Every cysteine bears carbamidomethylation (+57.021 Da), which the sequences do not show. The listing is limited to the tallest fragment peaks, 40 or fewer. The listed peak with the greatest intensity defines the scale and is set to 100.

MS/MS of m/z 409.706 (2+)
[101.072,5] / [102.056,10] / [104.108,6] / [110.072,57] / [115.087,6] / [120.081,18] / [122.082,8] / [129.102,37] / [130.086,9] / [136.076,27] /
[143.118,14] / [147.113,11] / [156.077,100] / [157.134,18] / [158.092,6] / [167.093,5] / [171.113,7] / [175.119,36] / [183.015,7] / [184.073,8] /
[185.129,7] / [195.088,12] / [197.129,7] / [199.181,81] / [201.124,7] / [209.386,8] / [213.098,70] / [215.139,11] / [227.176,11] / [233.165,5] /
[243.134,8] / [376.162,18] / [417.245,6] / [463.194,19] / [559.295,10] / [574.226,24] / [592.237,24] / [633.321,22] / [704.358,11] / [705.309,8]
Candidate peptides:
1. IIESYGH, 0.99
Modifications: none
Bonds covered: 5 of 6
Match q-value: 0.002
Peptide ends: one end was not made by the enzyme
What each peak is:
156.077,y1
213.098,y2
376.162,y3
463.194,y4
592.237,y5
227.176,b2
195.088,y2-H2O
574.226,y5-H2O
199.181,a2
215.139,internal-IE-CO
243.134,internal-IE
102.056,imm E
110.072,imm H
136.076,imm Y

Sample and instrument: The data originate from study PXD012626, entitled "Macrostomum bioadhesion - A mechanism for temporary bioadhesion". Organism of origin: Macrostomum lignano. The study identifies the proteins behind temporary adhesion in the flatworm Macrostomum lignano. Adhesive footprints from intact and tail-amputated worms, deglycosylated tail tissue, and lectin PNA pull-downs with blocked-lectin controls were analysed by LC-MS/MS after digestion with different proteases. Sample details: strain: DV1. Enzyme used for proteolysis: trypsin. Peptides were fragmented with HCD and the spectra were recorded on Q Exactive.